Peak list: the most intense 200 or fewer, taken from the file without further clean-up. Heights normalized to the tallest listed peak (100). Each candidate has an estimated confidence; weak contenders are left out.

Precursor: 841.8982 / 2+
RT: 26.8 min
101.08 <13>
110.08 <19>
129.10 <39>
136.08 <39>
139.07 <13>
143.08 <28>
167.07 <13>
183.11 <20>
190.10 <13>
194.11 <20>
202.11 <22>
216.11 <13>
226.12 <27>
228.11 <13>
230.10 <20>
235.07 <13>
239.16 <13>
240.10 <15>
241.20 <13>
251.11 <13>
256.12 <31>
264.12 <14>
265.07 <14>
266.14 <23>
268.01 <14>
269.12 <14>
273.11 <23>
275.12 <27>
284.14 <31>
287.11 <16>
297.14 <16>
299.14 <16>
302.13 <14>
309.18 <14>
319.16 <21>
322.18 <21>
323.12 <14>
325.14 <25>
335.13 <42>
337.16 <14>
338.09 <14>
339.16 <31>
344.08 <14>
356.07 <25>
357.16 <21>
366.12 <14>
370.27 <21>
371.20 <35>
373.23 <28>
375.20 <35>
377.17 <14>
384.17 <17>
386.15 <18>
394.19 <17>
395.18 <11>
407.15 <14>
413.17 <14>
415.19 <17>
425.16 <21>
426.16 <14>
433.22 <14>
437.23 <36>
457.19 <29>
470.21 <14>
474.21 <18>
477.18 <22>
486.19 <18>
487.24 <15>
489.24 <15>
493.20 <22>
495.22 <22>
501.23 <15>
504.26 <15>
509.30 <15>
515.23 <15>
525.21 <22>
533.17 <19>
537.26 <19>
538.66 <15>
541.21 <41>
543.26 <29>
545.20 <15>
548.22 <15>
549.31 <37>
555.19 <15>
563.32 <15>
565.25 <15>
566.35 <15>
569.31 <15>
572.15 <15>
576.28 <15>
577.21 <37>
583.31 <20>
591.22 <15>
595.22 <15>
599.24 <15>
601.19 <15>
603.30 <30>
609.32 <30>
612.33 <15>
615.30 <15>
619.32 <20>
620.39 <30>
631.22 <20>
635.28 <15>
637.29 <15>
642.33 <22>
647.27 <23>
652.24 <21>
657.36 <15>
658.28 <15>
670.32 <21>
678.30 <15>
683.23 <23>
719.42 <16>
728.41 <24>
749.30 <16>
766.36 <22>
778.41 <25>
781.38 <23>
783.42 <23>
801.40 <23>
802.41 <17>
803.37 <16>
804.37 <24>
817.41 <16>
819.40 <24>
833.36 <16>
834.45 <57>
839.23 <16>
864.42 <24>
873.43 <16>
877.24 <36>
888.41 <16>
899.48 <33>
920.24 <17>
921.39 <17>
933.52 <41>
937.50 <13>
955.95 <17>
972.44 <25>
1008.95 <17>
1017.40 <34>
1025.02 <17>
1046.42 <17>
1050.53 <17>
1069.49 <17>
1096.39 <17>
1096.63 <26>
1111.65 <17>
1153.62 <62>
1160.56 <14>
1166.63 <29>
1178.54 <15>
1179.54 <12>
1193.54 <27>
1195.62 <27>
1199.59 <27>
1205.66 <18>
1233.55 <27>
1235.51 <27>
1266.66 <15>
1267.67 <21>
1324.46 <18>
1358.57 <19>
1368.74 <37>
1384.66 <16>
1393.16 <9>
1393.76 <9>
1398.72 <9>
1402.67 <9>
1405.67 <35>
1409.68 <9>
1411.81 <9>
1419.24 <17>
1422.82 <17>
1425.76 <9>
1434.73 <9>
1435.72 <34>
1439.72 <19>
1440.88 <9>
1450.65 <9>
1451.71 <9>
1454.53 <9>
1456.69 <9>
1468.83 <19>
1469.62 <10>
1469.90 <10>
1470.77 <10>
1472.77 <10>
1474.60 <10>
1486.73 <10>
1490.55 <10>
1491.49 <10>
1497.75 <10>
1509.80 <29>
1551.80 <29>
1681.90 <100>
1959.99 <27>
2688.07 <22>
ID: DADNNGYVDVAVGAFR
Confidence: 0.90
Elemental formula: C72H107N21O26; Share of listed intensity explained: 10%; Bonds covered: 8 of 15; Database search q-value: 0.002; Protein match: Integrin alpha-4 (ITGA4, P13612); Location: 439-454; Observed mass: 1681.782 Da; Residues whose order the peaks leave open: D1-N4, G6-Y7, V10-A11, G13-A14, F15-R16
Annotated peaks: y11 = 1153.62, y8 = 834.45, y9 = 933.52, imm(Y) = 136.08, y5 = 549.31, b12 = 1233.55, y12 = 1267.67, y2 = 322.18, b10-NH3 = 1046.42, parent-NH3^2 = 833.36, y8-NH3 = 817.41, y7 = 719.42, y4-NH3 = 433.22

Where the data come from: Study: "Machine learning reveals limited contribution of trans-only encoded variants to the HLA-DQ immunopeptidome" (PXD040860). The sample originates from Homo sapiens. Sample details: run type: fraction series; strain: IHW09013; material: HLA-homozygous B lymphoblastoid cells; medium: RPMI with 15% fetal bovine serum and sodium pyruvate; extract: HLA-DQ-bound peptides (SPVL3 antibody affinity eluate); fraction: RP-HPLC fraction 22. The peptides were measured without protease digestion. The instrument in this experiment was TripleTOF 5600.